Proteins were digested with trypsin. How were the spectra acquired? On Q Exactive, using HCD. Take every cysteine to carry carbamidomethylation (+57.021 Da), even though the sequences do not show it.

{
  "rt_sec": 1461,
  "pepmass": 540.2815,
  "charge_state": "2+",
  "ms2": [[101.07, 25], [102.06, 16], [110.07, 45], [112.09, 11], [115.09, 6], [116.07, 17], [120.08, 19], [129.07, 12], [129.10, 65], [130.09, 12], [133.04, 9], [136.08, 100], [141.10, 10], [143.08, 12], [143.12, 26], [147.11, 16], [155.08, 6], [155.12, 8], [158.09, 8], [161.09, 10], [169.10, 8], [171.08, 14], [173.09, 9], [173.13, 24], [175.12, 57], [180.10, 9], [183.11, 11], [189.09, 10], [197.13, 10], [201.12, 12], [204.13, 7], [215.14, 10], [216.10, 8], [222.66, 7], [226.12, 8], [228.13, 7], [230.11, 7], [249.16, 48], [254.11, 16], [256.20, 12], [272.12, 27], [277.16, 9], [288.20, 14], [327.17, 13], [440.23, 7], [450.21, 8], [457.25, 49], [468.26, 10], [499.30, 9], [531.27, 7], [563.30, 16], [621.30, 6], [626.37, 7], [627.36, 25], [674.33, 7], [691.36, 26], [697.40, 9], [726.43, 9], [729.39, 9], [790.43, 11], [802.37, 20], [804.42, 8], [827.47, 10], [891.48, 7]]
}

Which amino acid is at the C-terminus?
That is arginine (R).

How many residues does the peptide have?
Number of residues: 9.

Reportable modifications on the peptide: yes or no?
Yes. To be listed: oxidation on M7.

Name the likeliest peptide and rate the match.
STTVQLM(ox)QR
Match confidence: 0.99

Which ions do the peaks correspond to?
| m/z | ion |
|---|---|
| 101.07 | imm. Q |
| 112.09 | imm. R-NH3 |
| 158.09 | y(1)-NH3 |
| 161.09 | a(2) |
| 171.08 | b(2)-H2O |
| 175.12 | y(1) |
| 189.09 | b(2) |
| 272.12 | b(3)-H2O |
| 450.21 | y(3) |
| 499.30 | y(4)-CH4SO |
| 531.27 | parent-H2O++ |
| 563.30 | y(4) |
| 627.36 | y(5)-CH4SO |
| 674.33 | y(5)-NH3 |
| 691.36 | y(5) |
| 726.43 | y(6)-CH4SO |
| 790.43 | y(6) |
| 827.47 | y(7)-CH4SO |
| 891.48 | y(7) |

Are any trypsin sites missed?
Missed cleavages: none.

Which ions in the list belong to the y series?
y1, y3, y4, y5, y6 and y7.

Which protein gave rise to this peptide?
ATP-dependent translocase ABCB1 (ABCB1, P08183, Homo sapiens), residues 434 to 442.

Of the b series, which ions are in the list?
b2.